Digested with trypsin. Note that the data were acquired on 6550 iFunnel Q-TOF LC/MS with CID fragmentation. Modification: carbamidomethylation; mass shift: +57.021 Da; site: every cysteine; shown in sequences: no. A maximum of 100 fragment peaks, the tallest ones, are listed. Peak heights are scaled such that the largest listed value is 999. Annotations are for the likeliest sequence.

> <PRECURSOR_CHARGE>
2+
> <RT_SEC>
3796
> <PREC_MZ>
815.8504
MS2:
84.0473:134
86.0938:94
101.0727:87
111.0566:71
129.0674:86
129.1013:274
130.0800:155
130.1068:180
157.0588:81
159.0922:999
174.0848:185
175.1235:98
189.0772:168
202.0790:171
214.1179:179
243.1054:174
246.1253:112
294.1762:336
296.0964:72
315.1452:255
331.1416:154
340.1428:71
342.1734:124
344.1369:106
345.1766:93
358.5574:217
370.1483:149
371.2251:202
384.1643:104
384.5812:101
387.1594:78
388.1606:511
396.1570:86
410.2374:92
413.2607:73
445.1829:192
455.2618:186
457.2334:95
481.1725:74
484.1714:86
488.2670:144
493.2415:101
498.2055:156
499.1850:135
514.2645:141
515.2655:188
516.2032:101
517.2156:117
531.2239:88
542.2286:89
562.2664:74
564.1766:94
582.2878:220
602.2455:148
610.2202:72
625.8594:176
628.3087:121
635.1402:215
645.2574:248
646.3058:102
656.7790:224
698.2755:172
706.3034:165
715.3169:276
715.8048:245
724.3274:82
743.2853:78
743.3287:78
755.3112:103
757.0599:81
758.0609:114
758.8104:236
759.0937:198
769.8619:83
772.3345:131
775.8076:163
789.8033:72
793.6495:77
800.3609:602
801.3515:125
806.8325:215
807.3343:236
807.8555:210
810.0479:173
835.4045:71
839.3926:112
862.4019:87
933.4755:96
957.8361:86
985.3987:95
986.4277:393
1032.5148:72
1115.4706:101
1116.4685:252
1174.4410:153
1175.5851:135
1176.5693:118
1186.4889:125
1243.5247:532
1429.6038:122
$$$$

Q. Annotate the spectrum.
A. y1-H2O at 129.1013, imm. W at 159.0922, a2 at 174.0848, b2 at 202.0790, y2 at 294.1762, int(WGA) at 315.1452, b3-H2O at 370.1483, b3 at 388.1606, b4 at 445.1829, y3 at 457.2334, b5-H2O at 498.2055, b5-NH3 at 499.1850, y4 at 514.2645, y5 at 628.3087, b6 at 645.2574, y12-H2O^2 at 706.3034, y12^2 at 715.3169, y6 at 743.3287, y13^2 at 758.8104, y7 at 800.3609, parent-H2O^2 at 806.8325, parent-NH3^2 at 807.3343, b9-H2O at 985.3987, y8 at 986.4277, y9 at 1115.4706, b11 at 1174.4410, y10 at 1186.4889, y11 at 1243.5247, y12 at 1429.6038

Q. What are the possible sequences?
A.
1. NSWGAEWGDNGYFK | 99%

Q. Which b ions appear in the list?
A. b2, b3, b4, b6 and b11.

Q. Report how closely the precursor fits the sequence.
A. By calculation the m/z is 815.8497, which means an error of +0.9 ppm.